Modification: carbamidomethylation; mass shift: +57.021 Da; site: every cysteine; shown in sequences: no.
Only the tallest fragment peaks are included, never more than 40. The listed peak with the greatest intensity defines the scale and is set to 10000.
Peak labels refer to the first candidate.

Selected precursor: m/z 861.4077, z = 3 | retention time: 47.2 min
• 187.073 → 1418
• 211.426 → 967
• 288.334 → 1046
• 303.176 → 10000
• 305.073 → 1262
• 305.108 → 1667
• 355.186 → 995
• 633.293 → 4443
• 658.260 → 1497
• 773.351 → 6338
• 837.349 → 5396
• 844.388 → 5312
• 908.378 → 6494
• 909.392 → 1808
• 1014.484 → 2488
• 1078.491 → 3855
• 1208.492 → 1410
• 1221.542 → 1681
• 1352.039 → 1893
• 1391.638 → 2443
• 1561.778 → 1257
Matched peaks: 303.176 = y_2, 633.293 = y_6, 837.349 = y_8, 908.378 = y_9, 1078.491 = y_11, 187.073 = b_2, 658.260 = b_6, 1221.542 = b_12, 1391.638 = b_14, 1561.778 = b_16, 773.351 = y_8-CH4SO, 844.388 = y_9-CH4SO
Hits: {"DADQEVIQHGGALGLGIAGM[+15.9949]GTGDQR": "fairly confident"}
Elemental formula: C105H172N34O40S | Monoisotopic mass: 2581.2191 Da | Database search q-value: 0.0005 | Protein match: 26S proteasome regulatory subunit RPN2 (SMACR_08623, A0A8S8ZDR2) | Position in protein: 545-570 | Precursor neutral mass: 2581.201 Da

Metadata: The biological material was derived from Sordaria macrospora. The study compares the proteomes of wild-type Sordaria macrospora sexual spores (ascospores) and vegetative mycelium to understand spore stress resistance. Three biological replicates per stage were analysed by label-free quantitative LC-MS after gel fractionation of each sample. Sample details: genotype: wild type; medium: SWG medium. Digested with trypsin. The peptide ions were fragmented by HCD; the mass spectrometer was Q Exactive HF.